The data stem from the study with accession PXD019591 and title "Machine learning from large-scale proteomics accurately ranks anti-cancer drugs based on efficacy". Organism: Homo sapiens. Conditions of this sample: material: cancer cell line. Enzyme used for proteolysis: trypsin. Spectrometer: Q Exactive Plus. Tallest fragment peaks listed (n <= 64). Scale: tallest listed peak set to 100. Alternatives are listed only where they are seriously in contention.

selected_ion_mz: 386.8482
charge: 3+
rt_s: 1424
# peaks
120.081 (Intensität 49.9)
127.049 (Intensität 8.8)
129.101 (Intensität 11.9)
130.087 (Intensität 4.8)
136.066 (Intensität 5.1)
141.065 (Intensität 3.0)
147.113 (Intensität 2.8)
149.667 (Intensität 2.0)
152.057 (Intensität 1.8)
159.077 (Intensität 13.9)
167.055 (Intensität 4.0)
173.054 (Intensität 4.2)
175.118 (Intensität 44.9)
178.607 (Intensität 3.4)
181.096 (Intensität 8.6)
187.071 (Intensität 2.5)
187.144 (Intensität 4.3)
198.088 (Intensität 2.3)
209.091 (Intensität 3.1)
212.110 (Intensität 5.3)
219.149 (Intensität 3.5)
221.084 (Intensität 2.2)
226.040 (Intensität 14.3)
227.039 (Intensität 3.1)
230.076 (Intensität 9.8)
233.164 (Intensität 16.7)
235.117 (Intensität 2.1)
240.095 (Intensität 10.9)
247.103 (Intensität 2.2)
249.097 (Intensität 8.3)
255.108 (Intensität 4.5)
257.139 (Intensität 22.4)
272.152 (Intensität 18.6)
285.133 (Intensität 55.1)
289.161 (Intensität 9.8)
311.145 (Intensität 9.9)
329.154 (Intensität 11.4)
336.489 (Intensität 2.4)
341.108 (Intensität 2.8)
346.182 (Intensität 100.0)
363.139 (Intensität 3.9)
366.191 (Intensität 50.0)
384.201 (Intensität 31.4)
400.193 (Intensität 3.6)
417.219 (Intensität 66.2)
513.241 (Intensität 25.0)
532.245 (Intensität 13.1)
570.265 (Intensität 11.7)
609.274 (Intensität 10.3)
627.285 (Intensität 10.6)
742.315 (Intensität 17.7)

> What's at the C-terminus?
Arginine, symbol R.

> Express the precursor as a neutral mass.
Evaluating 3 × (m/z − 1.00728) gives 1157.523 Da.

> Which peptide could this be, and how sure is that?
HFVEGGDAGNR
How sure: almost certain
Could also be: none found

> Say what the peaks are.
| m/z | ion |
|---|---|
| 175.12 | y1 |
| 289.16 | y2 |
| 346.18 | y3 |
| 417.22 | y4 |
| 532.25 | y5 |
| 285.13 | b2 |
| 384.20 | b3 |
| 513.24 | b4 |
| 570.27 | b5 |
| 627.29 | b6 |
| 742.32 | b7 |
| 329.15 | y3-NH3 |
| 400.19 | y4-NH3 |
| 366.19 | b3-H2O |
| 609.27 | b6-H2O |
| 257.14 | a2 |
| 159.08 | EG-CO internal |
| 173.05 | GD internal |
| 187.07 | EG internal |
| 230.08 | GGD internal |
| 120.08 | immonium F |